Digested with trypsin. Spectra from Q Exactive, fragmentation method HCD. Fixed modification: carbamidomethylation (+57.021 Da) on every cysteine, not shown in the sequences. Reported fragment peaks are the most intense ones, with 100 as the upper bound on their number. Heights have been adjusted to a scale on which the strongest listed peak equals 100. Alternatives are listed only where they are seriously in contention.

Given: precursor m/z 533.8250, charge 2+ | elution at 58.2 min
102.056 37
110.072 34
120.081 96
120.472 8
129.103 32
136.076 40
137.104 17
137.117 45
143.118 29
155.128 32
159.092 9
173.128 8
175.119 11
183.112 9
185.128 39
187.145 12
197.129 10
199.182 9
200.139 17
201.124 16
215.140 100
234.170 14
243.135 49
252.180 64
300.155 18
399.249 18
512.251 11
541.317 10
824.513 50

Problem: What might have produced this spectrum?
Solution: IEGLLAAFPK[Label:13C(6)15N(2)] (0.99)

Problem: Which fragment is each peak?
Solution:
155.128: y_1
252.180: y_2
399.249: y_3
824.513: y_8
243.135: b_2
300.155: b_3
137.117: y_1-H2O
234.170: y_2-H2O
215.140: a_2
185.128: internal-LA
102.056: imm. E
120.081: imm. F